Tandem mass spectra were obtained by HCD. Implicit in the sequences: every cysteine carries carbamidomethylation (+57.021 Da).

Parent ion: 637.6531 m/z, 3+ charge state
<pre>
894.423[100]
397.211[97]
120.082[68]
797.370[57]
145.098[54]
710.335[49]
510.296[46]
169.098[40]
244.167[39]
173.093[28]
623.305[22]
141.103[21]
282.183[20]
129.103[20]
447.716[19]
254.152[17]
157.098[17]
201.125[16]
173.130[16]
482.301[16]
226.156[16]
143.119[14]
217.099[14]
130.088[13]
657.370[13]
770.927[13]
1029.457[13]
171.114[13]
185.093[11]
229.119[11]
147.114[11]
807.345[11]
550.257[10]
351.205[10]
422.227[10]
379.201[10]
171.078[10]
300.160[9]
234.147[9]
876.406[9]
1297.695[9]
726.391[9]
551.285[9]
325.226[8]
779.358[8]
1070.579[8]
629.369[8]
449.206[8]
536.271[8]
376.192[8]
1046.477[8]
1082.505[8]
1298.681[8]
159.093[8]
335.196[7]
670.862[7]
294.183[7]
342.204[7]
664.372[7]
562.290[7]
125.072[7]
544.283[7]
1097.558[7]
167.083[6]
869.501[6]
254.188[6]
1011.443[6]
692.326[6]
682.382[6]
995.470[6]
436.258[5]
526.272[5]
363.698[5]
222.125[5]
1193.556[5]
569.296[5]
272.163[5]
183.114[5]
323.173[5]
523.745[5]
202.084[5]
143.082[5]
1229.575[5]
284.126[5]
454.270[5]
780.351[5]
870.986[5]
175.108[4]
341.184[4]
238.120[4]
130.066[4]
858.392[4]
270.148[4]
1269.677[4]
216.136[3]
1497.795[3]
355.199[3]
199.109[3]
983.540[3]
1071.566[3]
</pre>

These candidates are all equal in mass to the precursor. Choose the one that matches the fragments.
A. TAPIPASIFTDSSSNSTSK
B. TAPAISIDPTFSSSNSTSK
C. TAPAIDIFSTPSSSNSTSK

C (TAPAIDIFSTPSSSNSTSK).

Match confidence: 0.99
What each peak is: immonium F 120.082, y1-H2O 129.103, y1-NH3 130.088, int. AP-CO 141.103, a2 145.098, y1 147.114, int. PS-CO 157.098, int. PS-H2O 167.083, int. AP 169.098, int. TP-CO 171.114, b2 173.093, int. PS 185.093, int. TP 199.109, int. ID-CO 201.125, int. SN 202.084, y2-H2O 216.136, int. ID 229.119, y2 234.147, b3 270.148, int. PAI 282.183, int. AID 300.160, b4-H2O 323.173, y3 335.196, b4 341.184, int. IDI 342.204, int. DIF 376.192, int. PAID 397.211, y4 422.227, b5-H2O 436.258, y9^2 447.716, b5 454.270, int. PAIDI 510.296, y5 536.271, b6-H2O 551.285, b6 569.296, y6 623.305, int. PAIDIF 657.370, b7-H2O 664.372, b7 682.382, y7-H2O 692.326, y7 710.335, y8-H2O 779.358, y8 797.370, y9-H2O 876.406, y9 894.423, y10 995.470, y11 1082.505, y12 1229.575